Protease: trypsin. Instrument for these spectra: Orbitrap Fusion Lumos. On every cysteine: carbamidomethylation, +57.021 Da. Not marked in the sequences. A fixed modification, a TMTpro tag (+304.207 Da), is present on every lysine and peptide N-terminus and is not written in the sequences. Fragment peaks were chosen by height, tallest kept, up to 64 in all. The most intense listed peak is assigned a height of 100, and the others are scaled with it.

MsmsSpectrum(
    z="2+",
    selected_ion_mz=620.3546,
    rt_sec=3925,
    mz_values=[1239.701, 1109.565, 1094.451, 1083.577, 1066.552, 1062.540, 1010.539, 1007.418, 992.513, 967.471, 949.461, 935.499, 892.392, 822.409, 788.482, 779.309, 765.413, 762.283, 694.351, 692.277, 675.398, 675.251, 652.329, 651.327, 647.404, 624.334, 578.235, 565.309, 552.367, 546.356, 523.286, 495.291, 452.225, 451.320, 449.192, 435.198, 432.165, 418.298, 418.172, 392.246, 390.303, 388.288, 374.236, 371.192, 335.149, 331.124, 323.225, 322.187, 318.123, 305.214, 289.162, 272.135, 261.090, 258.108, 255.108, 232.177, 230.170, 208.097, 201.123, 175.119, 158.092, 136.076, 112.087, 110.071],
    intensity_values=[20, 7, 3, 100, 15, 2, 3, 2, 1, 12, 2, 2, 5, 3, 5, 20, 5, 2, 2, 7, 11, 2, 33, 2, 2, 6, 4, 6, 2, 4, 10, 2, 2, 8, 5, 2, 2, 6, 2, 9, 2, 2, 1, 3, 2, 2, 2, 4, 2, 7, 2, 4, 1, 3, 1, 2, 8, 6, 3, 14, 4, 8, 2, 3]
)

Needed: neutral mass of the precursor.
It comes to 1238.695 Da, via (m/z − 1.00728) × 2.

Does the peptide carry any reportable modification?
No.

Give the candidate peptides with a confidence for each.
#1 LQEIYNR: firm, 99%

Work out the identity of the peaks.
175.12 y1, 289.16 y2, 452.23 y3, 565.31 y4, 694.35 y5, 822.41 y6, 418.30 b1, 546.36 b2, 675.40 b3, 788.48 b4, 158.09 y1-17, 272.14 y2-17, 435.20 y3-17, 390.30 a1, 647.40 a3, 1239.70 precursor, 112.09 immonium R-17, 136.08 immonium Y, 305.21 tag ion
Likely also present: SMELSDISNENCR (3+), giving 335.15 y2, 449.19 y3, 523.29 b2, 578.24 y4, 652.33 b3, 692.28 y5, 765.41 b4, 779.31 y6, 892.39 y7, 967.47 b6, 1007.42 y8, 1094.45 y9